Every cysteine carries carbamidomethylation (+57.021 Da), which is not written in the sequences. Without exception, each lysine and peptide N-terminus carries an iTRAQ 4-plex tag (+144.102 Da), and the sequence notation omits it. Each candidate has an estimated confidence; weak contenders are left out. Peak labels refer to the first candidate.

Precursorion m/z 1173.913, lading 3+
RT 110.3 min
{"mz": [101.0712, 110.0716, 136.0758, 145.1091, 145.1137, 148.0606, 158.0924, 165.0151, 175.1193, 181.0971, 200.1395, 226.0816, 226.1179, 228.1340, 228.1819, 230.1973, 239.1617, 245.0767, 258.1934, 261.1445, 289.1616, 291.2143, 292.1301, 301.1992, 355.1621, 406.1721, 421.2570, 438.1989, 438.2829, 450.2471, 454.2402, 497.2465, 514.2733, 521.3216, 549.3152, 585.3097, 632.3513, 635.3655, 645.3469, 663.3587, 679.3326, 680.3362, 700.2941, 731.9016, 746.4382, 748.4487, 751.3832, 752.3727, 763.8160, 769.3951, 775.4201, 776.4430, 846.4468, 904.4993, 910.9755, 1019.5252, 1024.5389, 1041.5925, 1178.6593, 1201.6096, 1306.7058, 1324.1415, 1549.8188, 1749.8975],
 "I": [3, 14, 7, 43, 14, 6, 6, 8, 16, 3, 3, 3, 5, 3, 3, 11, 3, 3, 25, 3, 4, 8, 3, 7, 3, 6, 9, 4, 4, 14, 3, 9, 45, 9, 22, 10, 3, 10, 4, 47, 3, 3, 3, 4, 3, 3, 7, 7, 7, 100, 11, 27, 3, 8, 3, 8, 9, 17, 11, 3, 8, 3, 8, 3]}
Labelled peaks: y8 at 769.3951; b4 at 663.3587; y5 at 514.2733; whole tag at 145.1091; b5 at 776.4430; b1 at 258.1934; b3 at 549.3152; y9 at 1041.5925; y1 at 175.1193; Imm-H at 110.0716; a1 at 230.1973; y10 at 1178.6593; y14^2 at 775.4201; a4 at 635.3655; y6 at 585.3097; y19^2 at 1024.5389; b2 at 421.2570; a3 at 521.3216; y5-NH3 at 497.2465; b7 at 1019.5252; y11 at 1306.7058; b6 at 904.4993; y14 at 1549.8188; y8-H2O at 751.3832; y8-NH3 at 752.3727; Imm-Y at 136.0758; y1-NH3 at 158.0924; internal YQN at 406.1721; internal PQ at 226.1179; b4-H2O at 645.3469; y3 at 289.1616; y13^2 at 731.9016; y17^2 at 910.9755; y23-H3PO4^2 at 1201.6096; y16 at 1749.8975; a5 at 748.4487; Imm-Q at 101.0712; internal NI at 228.1340; internal NI-CO at 200.1395; internal YQ at 292.1301
Putative IDs:
* IYQNIQDGS(+79.97)LDLNAAESGVQHKPSAPQGGR selected as M+1, more likely than not
* IYQNIQDGS(+79.97)LDLDAAESGVQHKPSAPQGGR, less likely
More than one peptide fits the precursor and some of the fragments.
Precursor neutral mass: 3518.717 Da (M+1 peak)

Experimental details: Derived from Mus musculus. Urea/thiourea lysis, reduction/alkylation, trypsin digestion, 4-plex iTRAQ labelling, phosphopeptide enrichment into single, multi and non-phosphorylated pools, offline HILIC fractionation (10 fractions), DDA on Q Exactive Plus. The sample was digested using trypsin.